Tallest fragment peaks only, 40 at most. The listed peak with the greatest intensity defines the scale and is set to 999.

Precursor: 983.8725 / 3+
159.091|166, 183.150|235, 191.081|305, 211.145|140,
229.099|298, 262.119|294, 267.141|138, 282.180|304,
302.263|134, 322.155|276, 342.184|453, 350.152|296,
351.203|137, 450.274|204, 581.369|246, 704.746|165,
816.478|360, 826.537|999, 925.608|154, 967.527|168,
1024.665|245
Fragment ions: 826.537 [y8]; 925.608 [y9]; 1024.665 [y10]; 350.152 [b2]; 322.155 [a2]; 282.180 [int(PLA)]; 342.184 [int(PMI)]; 581.369 [int(PLASVI)]; 159.091 [imm. W]
Shortlist: {"YWPMIISQTTIFNMQAVVPLASVIVK": "60%"}

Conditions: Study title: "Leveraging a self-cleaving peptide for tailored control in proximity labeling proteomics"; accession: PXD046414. Sample species: Homo sapiens. Sample details: material: cells; extract: streptavidin pull-down of biotinylated proteins. Digest: trypsin. Acquisition instrument: Q Exactive HF. Fragment peaks have been charge-reduced to 1+ wherever their charge could be determined.